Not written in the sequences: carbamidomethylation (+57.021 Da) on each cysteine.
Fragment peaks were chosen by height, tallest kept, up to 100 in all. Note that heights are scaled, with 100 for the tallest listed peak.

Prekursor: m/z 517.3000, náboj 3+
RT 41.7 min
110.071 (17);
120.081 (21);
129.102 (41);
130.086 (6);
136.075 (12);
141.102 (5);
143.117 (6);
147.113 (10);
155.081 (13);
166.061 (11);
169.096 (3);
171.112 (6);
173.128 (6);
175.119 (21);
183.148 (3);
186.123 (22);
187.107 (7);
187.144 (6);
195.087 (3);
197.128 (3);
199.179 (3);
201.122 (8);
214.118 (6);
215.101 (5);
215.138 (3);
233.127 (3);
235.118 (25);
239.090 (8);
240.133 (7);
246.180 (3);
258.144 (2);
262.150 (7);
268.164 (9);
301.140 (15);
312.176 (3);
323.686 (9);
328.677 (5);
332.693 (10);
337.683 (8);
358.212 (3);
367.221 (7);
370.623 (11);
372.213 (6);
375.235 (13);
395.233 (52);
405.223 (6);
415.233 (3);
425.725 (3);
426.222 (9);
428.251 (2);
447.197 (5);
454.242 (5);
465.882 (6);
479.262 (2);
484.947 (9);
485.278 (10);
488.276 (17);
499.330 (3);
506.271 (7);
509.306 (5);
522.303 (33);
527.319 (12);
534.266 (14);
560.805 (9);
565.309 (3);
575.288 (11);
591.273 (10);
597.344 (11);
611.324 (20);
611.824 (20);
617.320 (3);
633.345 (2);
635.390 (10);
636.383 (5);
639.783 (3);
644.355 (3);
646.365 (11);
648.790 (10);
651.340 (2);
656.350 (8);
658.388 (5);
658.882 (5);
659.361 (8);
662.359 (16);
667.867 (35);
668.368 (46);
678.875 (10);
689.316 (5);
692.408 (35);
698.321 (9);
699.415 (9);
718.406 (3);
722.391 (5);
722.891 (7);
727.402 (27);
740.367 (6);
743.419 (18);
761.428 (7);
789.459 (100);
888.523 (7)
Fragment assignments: 175.119 [y1]; 262.150 [y2]; 375.235 [y3]; 522.303 [y4]; 635.390 [y5]; 692.408 [y6]; 789.459 [y7]; 395.233 [y7^2]; 888.523 [y8]; 658.388 [y12^2]; 484.947 [y13^3]; 235.118 [b2]; 405.223 [b4]; 534.266 [b5]; 662.359 [b6]; 761.428 [b7]; 718.406 [y13-NH3^2]; 644.355 [b6-H2O]; 743.419 [b7-H2O]; 372.213 [b7-H2O^2]; 506.271 [a5]; 268.164 [int(PGI)]; 415.233 [int(PGIF)]; 428.251 [int(GLEK)]; 110.071 [immonium H]; 120.081 [immonium F]; 485.278 [y13^3 iso1]
Leading candidate: PHGLEKVPGIFISR
Posterior probability: 99%
Competing matches: none found
Mods: none | Elemental formula: C72H116N20O18 | Bond coverage: 12 of 13 | Neutral mass: 1548.878 Da

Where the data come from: Origin (species): Homo sapiens. Fragmentation was done with HCD.